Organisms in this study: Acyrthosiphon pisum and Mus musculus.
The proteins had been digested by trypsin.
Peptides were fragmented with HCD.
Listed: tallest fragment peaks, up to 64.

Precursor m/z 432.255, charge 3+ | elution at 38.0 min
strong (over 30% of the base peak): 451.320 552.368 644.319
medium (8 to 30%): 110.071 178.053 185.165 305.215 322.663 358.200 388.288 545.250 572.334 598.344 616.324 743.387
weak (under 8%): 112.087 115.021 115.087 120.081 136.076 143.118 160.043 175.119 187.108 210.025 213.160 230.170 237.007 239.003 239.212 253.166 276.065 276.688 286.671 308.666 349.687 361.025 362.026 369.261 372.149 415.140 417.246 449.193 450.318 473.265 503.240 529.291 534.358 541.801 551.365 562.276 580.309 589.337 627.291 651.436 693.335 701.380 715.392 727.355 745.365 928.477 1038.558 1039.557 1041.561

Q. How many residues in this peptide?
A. Residue count: 8.

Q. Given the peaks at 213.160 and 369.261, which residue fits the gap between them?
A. The interval measures 156.101 and matches arginine (R), residue mass 156.101.

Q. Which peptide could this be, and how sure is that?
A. VLRC[+57.0215]DVTK[+304.2071], 99%

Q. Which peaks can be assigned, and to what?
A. 112.087 immonium R-NH3 | 185.165 a2+ | 213.160 b2+ | 276.065 int(C[+57.0215]D) | 276.688 y2++ | 305.215 tag ion | 322.663 b5++ | 369.261 b3+ | 451.320 y1+ | 529.291 b4+ | 534.358 y2-H2O+ | 541.801 y6++ | 545.250 int(LRC[+57.0215]D) | 552.368 y2+ | 589.337 y7-H2O++ | 598.344 y7++ | 616.324 a5+ | 627.291 b5-NH3+ | 644.319 b5+ | 651.436 y3+ | 715.392 a6+ | 743.387 b6+